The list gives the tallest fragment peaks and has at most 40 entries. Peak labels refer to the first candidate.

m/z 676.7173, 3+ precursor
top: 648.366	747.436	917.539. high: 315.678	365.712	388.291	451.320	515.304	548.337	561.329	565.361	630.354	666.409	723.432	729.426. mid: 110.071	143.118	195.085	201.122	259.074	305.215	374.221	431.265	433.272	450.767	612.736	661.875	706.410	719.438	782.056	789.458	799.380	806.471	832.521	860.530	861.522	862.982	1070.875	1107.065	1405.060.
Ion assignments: 451.320 [y1], 565.361 [y2], 666.409 [y3], 723.432 [y4], 433.272 [b2], 561.329 [b3], 648.366 [b4], 747.436 [b5], 860.530 [b6], 917.539 [b7], 548.337 [y2-NH3], 706.410 [y4-NH3], 806.471 [y5-CH4SO], 630.354 [b4-H2O], 729.426 [b5-H2O], 719.438 [a5], 832.521 [a6], 305.215 [intact tag]
Sequences that fit: {"(+304.21)-AGQSVIGLQM(+15.99)GTNK(+304.21)": "confident"}
Modifications: a TMTpro tag on the N-terminus, oxidation on M10 and a TMTpro tag on K14
Formula: C74[13C]14H152N20[15N]4O27S
Share of listed intensity explained: 60%
Backbone bonds with an ion: 10 of 13
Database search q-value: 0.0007
Species: Homo sapiens
Measured neutral mass: 2027.130 Da

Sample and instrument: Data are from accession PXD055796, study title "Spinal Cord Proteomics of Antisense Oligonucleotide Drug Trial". The specimen is from Homo sapiens. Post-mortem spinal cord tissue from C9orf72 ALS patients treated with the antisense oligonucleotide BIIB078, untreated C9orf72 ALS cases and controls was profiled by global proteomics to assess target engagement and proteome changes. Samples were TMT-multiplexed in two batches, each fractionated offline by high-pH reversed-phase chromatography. Conditions of this sample: run type: fraction series; material: spinal cord tissue; extract: high-pH reversed-phase peptide fraction; fraction: 06. The proteins had been digested by trypsin. Mass spectrometer: Orbitrap Astral. Fragmentation method: HCD.